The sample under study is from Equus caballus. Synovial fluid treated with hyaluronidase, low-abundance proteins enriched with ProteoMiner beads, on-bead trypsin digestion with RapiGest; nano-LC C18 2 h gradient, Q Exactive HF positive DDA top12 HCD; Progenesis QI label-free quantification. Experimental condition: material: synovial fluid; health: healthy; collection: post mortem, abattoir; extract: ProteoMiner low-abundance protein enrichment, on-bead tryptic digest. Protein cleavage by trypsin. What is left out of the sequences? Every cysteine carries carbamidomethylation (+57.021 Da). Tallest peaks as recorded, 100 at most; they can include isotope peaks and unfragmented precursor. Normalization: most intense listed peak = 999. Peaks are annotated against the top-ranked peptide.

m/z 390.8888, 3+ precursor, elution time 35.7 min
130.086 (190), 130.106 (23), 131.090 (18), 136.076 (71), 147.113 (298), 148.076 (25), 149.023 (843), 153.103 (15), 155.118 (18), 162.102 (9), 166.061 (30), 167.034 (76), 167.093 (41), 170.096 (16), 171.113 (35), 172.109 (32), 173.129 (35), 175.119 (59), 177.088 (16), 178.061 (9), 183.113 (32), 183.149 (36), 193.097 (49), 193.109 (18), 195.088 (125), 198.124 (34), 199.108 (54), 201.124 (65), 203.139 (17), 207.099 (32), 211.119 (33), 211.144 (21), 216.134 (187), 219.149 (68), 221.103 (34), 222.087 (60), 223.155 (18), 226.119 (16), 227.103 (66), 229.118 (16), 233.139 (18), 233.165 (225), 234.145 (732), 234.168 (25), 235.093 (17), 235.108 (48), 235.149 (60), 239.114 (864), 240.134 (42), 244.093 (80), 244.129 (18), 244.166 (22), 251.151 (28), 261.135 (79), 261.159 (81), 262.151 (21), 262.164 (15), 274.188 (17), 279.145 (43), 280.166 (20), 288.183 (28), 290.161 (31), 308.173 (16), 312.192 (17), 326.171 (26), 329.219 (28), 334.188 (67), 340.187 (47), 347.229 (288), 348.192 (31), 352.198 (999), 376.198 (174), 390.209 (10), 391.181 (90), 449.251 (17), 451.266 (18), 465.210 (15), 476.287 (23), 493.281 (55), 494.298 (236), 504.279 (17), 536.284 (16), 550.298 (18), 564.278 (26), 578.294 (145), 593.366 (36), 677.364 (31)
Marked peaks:
- 147.11: y1 +K
- 234.15: y2 +S
- 347.23: y3 +L
- 494.30: y4 +F
- 593.37: y5 +V
- 239.11: b2 +TH
- 352.20: b3 +I
- 449.25: b4 +P
- 578.29: b5 +E
- 677.36: b6 +V
- 130.09: y1-NH3
- 216.13: y2-H2O
- 329.22: y3-H2O
- 476.29: y4-H2O
- 288.18: y5-H2O 2+
- 221.10: b2-H2O
- 334.19: b3-H2O
- 211.12: a2
- 550.30: a5
- 173.13: internal-LS-CO
- 183.11: internal-LS-H2O
- 183.15: internal-IP-CO
- 199.11: internal-PE-CO
- 201.12: internal-LS
- 211.14: internal-IP
- 223.16: internal-HI-CO
- 227.10: internal-PE
- 229.12: internal-EV
- 233.17: internal-FL-CO
- 251.15: internal-HI
- 261.16: internal-FL
- 326.17: internal-PEV
- 340.19: internal-IPE
- 348.19: internal-FLS
- 131.09: y1-NH3 isotope
- 234.17: internal-FL-CO isotope
- 262.16: internal-FL isotope
Ranking: {"THIPEVFLSK": "secure, 99%"}
Modified residues: none
Formula: C55H87N13O15
Theoretical neutral mass: 1169.6445 Da
Matched intensity: 65%
Neutral mass: 1169.645 Da
Residues the ladder does not order: T1-H2